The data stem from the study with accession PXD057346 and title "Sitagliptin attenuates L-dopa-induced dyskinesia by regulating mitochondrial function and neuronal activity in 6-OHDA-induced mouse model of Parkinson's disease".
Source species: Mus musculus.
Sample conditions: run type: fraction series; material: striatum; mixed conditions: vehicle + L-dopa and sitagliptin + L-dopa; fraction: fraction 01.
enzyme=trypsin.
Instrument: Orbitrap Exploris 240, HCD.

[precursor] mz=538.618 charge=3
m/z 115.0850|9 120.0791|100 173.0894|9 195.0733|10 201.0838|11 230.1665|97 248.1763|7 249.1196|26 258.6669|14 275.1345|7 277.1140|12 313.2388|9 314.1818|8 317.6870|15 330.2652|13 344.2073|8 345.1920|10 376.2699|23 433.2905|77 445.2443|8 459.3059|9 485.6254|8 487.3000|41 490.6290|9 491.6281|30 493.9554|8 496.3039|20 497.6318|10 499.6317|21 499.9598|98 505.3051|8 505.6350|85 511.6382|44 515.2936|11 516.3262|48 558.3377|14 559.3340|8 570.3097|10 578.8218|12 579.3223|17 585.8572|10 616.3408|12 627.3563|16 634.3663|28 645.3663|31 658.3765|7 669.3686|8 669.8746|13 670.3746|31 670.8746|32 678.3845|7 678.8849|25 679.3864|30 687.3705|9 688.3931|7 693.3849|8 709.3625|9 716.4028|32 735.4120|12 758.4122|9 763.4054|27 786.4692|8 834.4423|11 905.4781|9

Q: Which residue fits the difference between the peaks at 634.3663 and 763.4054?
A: A residue mass of 129.0426, that of glutamate (E), matches the observed gap of 129.0391.

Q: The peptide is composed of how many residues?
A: Peptide length = 10 residues.

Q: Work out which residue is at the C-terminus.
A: It is lysine (K).

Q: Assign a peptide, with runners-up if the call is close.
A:
1. FEK(+229.16)EAAEM(+15.99)GK(+229.16) 99%

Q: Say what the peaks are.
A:
imm. F: 120.0791
cleaved tag: 230.1665
a_2: 249.1196
b_2: 277.1140
b_3^2: 317.6870
y_1: 376.2699
y_2: 433.2905
y_3-64: 516.3262
internal K(+229.16)EA: 558.3377
internal EK(+229.16)E: 616.3408
b_3: 634.3663
y_4-64: 645.3663
y_8^2: 669.3686
y_8^2 13C: 669.8746
y_4: 709.3625
y_5-64: 716.4028
a_4: 735.4120
b_4: 763.4054
b_5: 834.4423
b_6: 905.4781

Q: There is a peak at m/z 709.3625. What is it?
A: It is y_4 at m/z 709.3625: the last 4 residues (EMGK), charge 1+.

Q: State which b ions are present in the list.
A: b2, b3, b4, b5 and b6.